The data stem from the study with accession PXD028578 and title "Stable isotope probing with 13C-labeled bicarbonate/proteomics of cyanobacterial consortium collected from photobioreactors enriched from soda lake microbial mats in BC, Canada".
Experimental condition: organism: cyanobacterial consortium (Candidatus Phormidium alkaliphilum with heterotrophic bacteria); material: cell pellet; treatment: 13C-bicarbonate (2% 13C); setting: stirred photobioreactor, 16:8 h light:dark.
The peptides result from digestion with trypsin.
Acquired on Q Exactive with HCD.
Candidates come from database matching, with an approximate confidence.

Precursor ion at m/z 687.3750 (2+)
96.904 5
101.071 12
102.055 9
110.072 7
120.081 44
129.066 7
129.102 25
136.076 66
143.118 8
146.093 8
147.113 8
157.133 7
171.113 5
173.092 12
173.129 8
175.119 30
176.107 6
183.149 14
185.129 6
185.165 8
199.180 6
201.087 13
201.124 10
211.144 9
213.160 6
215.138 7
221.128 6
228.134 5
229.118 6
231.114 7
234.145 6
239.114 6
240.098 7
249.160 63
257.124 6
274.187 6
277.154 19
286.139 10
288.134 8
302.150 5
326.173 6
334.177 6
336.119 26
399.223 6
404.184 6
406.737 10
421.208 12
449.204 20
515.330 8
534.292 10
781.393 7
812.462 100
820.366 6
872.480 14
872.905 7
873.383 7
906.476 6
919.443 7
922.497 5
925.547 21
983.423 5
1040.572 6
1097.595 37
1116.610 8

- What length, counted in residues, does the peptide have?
  The peptide has 12 residues.

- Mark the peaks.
  812.462 [y7], 136.076 [immonium Y], 249.160 [a2], 1097.595 [y10], 175.119 [y1], 336.119 [internal-YGD], 925.547 [y8], 449.204 [b4], 277.154 [b2], 183.149 [internal-LP-CO], 201.087 [internal-AE], 173.092 [internal-AE-CO], 101.071 [immonium Q], 421.208 [a4], 406.737 [y7++], 201.124 [internal-DL-CO], 286.139 [internal-GDL], 211.144 [internal-LP], 102.055 [immonium E], 185.165 [internal-LV-CO], 515.330 [y4], 1040.572 [y9], 229.118 [internal-DL], 274.187 [y2], 326.173 [internal-DLP], 213.160 [internal-LV], 334.177 [b3]

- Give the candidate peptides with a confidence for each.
  LYGDLPAEQLVR (confidence 0.99)